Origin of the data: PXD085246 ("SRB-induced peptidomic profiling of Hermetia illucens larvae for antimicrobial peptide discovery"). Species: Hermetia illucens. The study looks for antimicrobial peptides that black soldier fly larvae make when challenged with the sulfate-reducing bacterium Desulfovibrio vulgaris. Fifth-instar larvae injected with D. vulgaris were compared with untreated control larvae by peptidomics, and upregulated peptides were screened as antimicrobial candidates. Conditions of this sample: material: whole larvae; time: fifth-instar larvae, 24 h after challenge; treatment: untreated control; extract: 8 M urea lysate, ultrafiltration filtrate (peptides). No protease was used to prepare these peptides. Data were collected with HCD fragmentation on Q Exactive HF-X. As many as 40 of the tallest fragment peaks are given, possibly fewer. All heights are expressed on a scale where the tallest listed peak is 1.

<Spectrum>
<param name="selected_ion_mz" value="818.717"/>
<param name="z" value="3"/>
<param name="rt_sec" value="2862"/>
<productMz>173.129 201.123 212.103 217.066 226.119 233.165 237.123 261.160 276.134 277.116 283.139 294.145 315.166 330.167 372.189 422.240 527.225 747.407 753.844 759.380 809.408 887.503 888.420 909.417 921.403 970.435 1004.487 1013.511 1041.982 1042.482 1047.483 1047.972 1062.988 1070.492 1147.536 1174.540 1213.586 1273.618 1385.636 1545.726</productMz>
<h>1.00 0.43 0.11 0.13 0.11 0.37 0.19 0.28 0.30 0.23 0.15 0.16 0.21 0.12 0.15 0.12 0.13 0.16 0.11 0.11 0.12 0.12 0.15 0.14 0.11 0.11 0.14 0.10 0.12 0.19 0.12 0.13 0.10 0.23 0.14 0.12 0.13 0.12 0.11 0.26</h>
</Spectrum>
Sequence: SLEWNAAHPEEEREYIQGPGAA
Reliability: 0.90
Other possibilities: none
Molecular formula: C107H156N30O37
Calculated monoisotopic mass: 2453.1248 Da
Share of listed intensity explained: 52%
Bond coverage: 7 of 21
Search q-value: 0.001
From protein: Uncharacterized protein (HERILL_LOCUS13162, A0A7R8V0P4)
Labelled peaks: 315.17 is y4 | 372.19 is y5 +G | 1545.73 is y14 | 1062.99 is y19++ | 201.12 is b2 +SL | 330.17 is b3 +E | 909.42 is b8 | 921.40 is b15++ | 1041.98 is b17++ +IQ | 1070.49 is b18++ +G | 1147.54 is b20++ +PG | 888.42 is y9-NH3 | 1174.54 is b21-NH3++ | 173.13 is a2 | 212.10 is GPG internal | 226.12 is PGA internal | 283.14 is QGP internal | 1042.48 is b17++ isotope